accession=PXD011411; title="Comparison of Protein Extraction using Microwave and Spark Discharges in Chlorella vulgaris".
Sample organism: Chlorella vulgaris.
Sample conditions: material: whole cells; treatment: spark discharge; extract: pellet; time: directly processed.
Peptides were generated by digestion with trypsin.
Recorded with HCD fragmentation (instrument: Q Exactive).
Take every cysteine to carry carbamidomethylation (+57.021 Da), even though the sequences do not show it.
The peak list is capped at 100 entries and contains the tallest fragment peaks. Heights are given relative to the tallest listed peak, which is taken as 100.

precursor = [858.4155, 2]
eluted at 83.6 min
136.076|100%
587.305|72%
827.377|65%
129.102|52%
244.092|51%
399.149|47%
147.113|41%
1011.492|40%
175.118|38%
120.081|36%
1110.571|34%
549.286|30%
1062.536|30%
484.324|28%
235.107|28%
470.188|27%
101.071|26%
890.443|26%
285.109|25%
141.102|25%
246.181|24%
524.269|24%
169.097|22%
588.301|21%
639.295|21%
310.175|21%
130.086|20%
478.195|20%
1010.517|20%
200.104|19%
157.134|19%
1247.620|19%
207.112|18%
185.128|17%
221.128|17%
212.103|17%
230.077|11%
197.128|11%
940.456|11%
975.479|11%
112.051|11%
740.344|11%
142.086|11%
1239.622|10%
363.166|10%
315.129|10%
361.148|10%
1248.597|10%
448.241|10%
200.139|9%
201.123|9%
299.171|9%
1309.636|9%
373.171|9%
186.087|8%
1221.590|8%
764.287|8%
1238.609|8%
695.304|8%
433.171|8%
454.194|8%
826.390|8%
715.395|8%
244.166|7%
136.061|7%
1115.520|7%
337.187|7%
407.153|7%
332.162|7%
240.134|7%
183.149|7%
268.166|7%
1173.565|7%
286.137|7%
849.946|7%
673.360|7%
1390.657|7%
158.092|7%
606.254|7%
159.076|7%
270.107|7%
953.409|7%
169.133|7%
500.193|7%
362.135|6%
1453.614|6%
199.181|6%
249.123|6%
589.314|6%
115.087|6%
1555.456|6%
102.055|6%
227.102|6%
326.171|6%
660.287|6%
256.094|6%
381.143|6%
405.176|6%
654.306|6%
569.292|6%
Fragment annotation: y1 (147.113) | y2 (310.175) | y4 (524.269) | y5 (639.295) | y6 (740.344) | y7 (827.377) | y8 (940.456) | y9 (1011.492) | y10 (1110.571) | y11 (1238.609) | b3 (244.092) | b4 (407.153) | b5 (478.195) | b6 (606.254) | y1-H2O (129.102) | y1-NH3 (130.086) | y11-NH3 (1221.590) | internal-AQV (299.171) | internal-YAQ (363.166) | imm(Q) (101.071) | imm(Y) (136.076) | y11 isotope (1239.622)
Peptide: GDAYAQVAISTN(deam)DVYK, probability 0.90
Modifications: deamidation on N12
Chemical formula: C75H114N18O28
Monoisotopic mass: 1714.8050 Da
Mass error: +6.7 ppm
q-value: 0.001
From protein: lactoylglutathione lyase (D9Q98_003052, A0A9D4TVW1)
Position in protein: 247-262
Protein's organism: Chlorella vulgaris
Measured neutral mass: 1714.816 Da
Residues the ladder does not order: G1-A3, D13-V14